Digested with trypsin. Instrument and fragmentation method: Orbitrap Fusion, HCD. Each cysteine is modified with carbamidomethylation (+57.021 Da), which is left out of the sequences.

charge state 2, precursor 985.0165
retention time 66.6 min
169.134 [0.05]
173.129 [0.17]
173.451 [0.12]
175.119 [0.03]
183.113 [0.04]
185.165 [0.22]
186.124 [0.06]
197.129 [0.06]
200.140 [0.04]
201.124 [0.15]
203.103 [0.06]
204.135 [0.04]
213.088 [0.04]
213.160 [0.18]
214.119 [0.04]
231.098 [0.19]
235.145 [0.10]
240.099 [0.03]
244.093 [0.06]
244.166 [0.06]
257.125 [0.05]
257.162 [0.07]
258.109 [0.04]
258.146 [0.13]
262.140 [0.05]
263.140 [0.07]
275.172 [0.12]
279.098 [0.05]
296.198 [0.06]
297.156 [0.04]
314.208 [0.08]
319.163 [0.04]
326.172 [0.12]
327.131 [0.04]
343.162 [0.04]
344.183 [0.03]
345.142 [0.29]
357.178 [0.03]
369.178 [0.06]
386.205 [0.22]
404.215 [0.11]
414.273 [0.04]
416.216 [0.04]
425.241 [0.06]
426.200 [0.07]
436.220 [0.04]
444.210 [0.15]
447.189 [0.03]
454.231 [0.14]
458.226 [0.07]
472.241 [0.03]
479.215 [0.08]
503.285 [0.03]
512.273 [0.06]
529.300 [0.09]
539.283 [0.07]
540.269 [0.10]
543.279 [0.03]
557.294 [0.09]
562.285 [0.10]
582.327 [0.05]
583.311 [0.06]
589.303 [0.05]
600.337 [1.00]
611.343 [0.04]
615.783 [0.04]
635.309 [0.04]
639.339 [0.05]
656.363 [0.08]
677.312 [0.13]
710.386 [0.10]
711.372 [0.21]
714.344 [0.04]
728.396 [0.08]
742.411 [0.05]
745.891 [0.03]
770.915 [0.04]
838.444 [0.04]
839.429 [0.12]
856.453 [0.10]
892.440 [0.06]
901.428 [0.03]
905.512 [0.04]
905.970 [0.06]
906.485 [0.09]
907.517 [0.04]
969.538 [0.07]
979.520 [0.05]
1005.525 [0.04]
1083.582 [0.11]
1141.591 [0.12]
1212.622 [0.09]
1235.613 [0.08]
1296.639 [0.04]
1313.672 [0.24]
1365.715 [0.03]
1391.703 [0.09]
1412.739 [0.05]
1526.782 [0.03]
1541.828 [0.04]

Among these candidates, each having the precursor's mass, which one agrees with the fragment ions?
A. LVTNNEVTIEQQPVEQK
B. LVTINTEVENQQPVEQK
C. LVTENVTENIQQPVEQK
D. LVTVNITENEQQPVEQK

Candidate C, LVTENVTENIQQPVEQK.

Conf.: 99%
Labelled peaks: y2 (275.17), y3 (404.22), y4 (503.29), y5 (600.34), y6 (728.40), y7 (856.45), y8 (969.54), y9 (1083.58), y10 (1212.62), y11 (1313.67), y12 (1412.74), y13 (1526.78), b2 (213.16), b3 (314.21), b5 (557.29), b6 (656.36), y2-H2O (257.16), y2-NH3 (258.15), y3-H2O (386.21), y5-H2O (582.33), y5-NH3 (583.31), y6-H2O (710.39), y6-NH3 (711.37), y7-H2O (838.44), y7-NH3 (839.43), y11-NH3 (1296.64), b3-H2O (296.20), b4-H2O (425.24), b5-H2O (539.28), b5-NH3 (540.27), b6-NH3 (639.34), a2 (185.17), a5 (529.30), int. PV-CO (169.13), int. VT-CO (173.13), int. VT-H2O (183.11), int. NV-CO (186.12), int. PV (197.13), int. VT (201.12), int. TE-CO (203.10), int. TE-H2O (213.09), int. NV (214.12), int. TE (231.10), int. EQ-H2O (240.10), int. EN (244.09), int. QQ (257.13), int. EQ (258.11), int. PVE (326.17), int. TEN-H2O (327.13), int. ENV (343.16), int. TEN (345.14), int. ENI (357.18), int. VTEN (444.21), int. QPVE (454.23), int. TENI (458.23)